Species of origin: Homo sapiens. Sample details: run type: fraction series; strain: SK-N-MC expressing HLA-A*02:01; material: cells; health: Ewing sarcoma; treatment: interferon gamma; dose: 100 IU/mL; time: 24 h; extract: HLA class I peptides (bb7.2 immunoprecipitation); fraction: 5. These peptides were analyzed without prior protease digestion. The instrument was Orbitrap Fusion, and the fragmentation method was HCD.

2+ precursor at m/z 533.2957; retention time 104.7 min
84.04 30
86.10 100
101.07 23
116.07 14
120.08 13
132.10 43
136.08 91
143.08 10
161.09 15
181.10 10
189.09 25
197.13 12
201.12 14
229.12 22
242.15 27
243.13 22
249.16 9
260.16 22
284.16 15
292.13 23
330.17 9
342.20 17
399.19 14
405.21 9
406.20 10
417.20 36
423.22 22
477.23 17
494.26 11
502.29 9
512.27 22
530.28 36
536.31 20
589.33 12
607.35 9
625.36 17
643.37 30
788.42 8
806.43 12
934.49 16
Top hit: STIDILYQL
Reliability: 0.99
Monoisotopic mass: 1064.5754 Da | Precursor error: +1.4 ppm | Explained intensity: 87% | Protein match: Dual E2 ubiquitin-conjugating enzyme/E3 ubiquitin-protein ligase BIRC6 (BIRC6, Q9NR09) | Organism: Homo sapiens
Fragment ions: {"84.04": "immonium Q-NH3", "86.10": "immonium L/I", "101.07": "immonium Q", "132.10": "y1", "136.08": "immonium Y", "161.09": "a2", "189.09": "b2", "201.12": "internal ID-CO", "229.12": "internal ID", "242.15": "y2-H2O", "243.13": "y2-NH3", "260.16": "y2", "284.16": "b3-H2O", "292.13": "internal YQ", "330.17": "internal TID", "342.20": "internal IDI", "399.19": "b4-H2O", "405.21": "y3-H2O", "406.20": "y3-NH3", "417.20": "b4", "423.22": "y3", "502.29": "a5", "512.27": "b5-H2O", "530.28": "b5", "536.31": "y4", "625.36": "b6-H2O", "643.37": "b6", "788.42": "b7-H2O", "806.43": "b7", "934.49": "b8"}